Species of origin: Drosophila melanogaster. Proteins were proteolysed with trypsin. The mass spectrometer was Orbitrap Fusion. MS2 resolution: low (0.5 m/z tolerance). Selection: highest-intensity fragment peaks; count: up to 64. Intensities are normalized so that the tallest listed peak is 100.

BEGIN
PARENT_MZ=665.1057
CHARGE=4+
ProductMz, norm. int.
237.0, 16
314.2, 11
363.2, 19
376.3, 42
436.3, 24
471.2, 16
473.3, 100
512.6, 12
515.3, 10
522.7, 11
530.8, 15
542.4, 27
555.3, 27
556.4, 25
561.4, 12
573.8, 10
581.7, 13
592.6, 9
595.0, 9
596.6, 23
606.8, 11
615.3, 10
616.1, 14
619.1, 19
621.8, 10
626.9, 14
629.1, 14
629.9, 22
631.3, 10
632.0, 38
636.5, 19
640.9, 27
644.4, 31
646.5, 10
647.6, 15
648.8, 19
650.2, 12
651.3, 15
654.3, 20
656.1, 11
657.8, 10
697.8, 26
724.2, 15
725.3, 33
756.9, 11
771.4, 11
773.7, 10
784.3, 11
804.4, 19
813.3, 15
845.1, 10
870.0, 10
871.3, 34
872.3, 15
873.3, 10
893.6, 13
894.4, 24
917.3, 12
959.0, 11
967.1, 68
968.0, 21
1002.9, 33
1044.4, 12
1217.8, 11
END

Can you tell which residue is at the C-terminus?
K, lysine.

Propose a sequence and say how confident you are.
1) (+229.16)-QIASNQPDK(+229.16)TT(+79.97)PIAT(+79.97)PK(+229.16): 95%

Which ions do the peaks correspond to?
y1 376.3; b2 471.2; y2 473.3; b3 or b8 2+ 542.4; parent-H3PO4 4+ 640.9; y13-H3PO4 3+ 644.4; y3 654.3; y4 725.3; b10 2+ 771.4; b6 871.3; b6 iso1 872.3; y11 2+ 894.4; b13 2+ 967.1; b14 2+ 1002.9

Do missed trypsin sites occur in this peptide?
It contains 1, located after K9.

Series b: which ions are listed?
b2, b6, b10, b13 and b14.